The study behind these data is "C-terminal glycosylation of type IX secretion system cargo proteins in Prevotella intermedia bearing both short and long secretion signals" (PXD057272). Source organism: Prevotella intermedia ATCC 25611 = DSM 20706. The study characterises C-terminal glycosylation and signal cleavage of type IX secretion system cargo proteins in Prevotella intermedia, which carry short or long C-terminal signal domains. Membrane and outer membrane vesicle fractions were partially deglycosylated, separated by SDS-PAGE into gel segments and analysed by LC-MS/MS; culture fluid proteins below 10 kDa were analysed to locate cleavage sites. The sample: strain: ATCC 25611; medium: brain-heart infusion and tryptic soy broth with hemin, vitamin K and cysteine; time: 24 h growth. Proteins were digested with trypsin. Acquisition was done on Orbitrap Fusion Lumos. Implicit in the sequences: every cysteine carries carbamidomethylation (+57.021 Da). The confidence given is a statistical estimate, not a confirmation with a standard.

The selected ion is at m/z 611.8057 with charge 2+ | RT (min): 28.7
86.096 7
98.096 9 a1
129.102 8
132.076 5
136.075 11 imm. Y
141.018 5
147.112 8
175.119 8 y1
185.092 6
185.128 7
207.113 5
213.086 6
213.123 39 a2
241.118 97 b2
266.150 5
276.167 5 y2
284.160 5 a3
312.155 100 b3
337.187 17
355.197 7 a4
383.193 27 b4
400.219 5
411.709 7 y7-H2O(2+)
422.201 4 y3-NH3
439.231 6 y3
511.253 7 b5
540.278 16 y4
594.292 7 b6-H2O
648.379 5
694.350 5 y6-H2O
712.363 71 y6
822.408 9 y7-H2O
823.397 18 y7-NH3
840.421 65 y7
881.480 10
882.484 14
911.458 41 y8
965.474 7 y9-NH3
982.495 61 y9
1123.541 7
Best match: (+26.02)-VDAAQTATYTR
Confidence: fairly confident, 85%
Other contenders: anything else (doubtful, 15%)
Calculated monoisotopic mass: 1221.5990 Da
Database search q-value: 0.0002
Precursor neutral mass: 1221.597 Da
Order not fixed by the main ion series: V1-D2, T6-A7